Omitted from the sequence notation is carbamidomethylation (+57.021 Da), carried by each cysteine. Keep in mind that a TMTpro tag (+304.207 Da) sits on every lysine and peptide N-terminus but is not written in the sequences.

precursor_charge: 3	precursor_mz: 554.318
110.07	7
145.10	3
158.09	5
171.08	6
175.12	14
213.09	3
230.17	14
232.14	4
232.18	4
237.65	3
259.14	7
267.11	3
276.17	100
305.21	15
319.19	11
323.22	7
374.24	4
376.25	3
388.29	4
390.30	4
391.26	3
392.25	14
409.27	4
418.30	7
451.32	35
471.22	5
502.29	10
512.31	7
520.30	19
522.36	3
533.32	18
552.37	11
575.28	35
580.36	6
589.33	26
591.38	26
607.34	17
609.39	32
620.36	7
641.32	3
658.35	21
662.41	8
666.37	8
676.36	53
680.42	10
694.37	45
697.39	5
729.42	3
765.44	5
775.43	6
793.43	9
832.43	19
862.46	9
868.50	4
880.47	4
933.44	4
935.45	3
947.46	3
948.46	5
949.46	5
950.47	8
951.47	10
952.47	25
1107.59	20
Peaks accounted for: 451.32 y1 +K, 552.37 y2 +T, 609.39 y3 +G, 680.42 y4 +A, 868.50 y6 +ST, 392.25 b1 +S, 520.30 b2 +Q, 607.34 b3 +S, 694.37 b4 +S, 793.43 b5 +V, 880.47 b6 +S, 591.38 y3-H2O, 662.41 y4-H2O, 502.29 b2-H2O, 589.33 b3-H2O, 676.36 b4-H2O, 775.43 b5-H2O, 862.46 b6-H2O, 666.37 a4, 765.44 a5, 305.21 cleaved tag
Call: SQSSVSTAGTK
Certainty: 99%
Formula: C57[13C]14H123N15[15N]4O25
Bonds covered: 10 of 10
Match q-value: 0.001
Taxon: Mus musculus

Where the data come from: The sample was taken from Mus musculus. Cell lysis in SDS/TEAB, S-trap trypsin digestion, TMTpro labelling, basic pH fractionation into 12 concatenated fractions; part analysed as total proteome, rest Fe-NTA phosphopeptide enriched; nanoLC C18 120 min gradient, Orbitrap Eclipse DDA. Recorded for this sample: material: chondrocytes; extract: total protein (unenriched); fraction: 04. Peptides were generated by digestion with trypsin.